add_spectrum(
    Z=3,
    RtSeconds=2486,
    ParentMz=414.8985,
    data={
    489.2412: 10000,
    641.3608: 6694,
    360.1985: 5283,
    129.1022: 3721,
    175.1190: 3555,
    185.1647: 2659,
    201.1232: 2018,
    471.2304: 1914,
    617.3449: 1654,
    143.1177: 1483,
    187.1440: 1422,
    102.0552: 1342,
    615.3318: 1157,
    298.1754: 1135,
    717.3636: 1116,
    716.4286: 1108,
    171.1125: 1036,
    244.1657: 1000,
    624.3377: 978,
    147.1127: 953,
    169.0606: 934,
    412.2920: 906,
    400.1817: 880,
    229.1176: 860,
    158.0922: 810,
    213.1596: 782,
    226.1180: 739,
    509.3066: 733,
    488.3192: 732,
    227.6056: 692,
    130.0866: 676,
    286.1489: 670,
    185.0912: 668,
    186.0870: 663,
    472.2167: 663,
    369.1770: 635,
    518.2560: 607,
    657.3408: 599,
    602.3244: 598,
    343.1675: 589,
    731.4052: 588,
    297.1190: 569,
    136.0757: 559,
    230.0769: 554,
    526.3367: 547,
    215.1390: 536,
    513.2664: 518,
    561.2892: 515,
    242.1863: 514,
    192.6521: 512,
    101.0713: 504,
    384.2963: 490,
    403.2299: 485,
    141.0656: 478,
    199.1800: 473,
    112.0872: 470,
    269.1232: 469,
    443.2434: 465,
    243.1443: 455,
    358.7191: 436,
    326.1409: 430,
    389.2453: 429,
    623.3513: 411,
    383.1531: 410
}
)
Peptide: KLGINDIEGQR
Estimated probability: 99%
Modified residues: none; Calculated mass: 1241.6728 Da; Precursor error: +0.7 ppm; Bond coverage: 7 of 10; Protein match: AT-rich interactive domain-containing protein 2 (ARID2, Q68CP9); Measured neutral mass: 1241.674 Da; Order taken from the database: K1-L2, G3-I4, G9-Q10
Labelled peaks:
101.0713: Q immonium
102.0552: E immonium
112.0872: R-NH3 immonium
143.1177: int. LG-CO
158.0922: y(1)-NH3
171.1125: int. LG
175.1190: y(1)
186.0870: int. GQ
201.1232: int. DI-CO
229.1176: int. DI
230.0769: int. ND
242.1863: b(2)
286.1489: y(2)-NH3
360.1985: y(3)
384.2963: a(4)
400.1817: int. GIND
412.2920: b(4)
471.2304: y(4)-H2O
472.2167: y(4)-NH3
489.2412: y(4)
509.3066: b(5)-NH3
526.3367: b(5)
602.3244: y(5)
623.3513: b(6)-H2O
624.3377: b(6)-NH3
641.3608: b(6)

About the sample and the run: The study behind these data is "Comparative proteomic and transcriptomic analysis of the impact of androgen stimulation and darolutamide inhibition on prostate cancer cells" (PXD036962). Organism: Homo sapiens. Recorded for this sample: strain: VCaP; material: prostate cancer cell line. The proteins underwent trypsin digestion. Spectra were acquired by HCD fragmentation; the instrument was Q Exactive Plus.